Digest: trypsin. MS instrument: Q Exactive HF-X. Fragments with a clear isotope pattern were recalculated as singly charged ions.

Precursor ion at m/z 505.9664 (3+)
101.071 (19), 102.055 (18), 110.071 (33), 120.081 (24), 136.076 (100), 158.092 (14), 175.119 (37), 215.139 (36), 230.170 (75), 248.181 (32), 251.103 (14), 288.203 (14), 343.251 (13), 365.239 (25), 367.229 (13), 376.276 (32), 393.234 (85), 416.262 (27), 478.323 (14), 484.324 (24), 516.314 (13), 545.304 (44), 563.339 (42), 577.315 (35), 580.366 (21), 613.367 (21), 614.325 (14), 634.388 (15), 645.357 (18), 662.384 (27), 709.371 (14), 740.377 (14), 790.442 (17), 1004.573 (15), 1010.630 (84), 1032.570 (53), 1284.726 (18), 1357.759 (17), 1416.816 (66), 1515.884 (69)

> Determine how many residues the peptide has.
10 residues long.

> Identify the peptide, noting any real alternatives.
[TMT6plex]-RFEQLELRPV (prob. 99%)

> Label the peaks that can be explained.
215.139: y2
484.324: y4
613.367: y5
662.384: b3
790.442: b4
1032.570: b6
516.314: b2-NH3
645.357: b3-NH3
1284.726: b8-NH3
634.388: a3
1004.573: a6
1515.884: prec
101.071: immonium Q
102.055: immonium E
120.081: immonium F
230.170: tag ion